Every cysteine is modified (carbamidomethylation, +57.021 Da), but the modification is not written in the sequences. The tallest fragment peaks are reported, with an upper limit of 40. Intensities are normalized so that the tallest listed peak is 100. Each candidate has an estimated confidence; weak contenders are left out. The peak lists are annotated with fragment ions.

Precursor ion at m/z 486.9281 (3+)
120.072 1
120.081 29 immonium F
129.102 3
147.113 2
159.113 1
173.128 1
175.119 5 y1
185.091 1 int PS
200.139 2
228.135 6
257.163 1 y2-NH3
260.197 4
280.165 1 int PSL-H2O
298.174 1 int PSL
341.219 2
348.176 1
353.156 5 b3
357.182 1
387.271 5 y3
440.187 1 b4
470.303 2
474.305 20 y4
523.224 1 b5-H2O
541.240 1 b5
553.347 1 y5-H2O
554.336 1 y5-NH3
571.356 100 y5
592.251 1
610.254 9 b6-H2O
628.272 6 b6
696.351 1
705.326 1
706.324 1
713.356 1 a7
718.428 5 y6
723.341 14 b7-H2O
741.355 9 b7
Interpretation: TNHSTSLFPSLVR
ID confidence: high, 99%
PTMs: none | Formula: C64H103N19O20 | Calculated mass: 1457.7627 Da | Intensity explained: 88% | Bonds covered: 9 of 12 | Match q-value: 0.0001 | Measured neutral mass: 1457.762 Da | Residues whose order the peaks leave open: T1-H3, L11-V12

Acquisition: The study's record names Spodoptera frugiperda and Trichoplusia ni. The proteins had been digested by trypsin. The software merged each recognised isotope cluster into one peak at charge 1.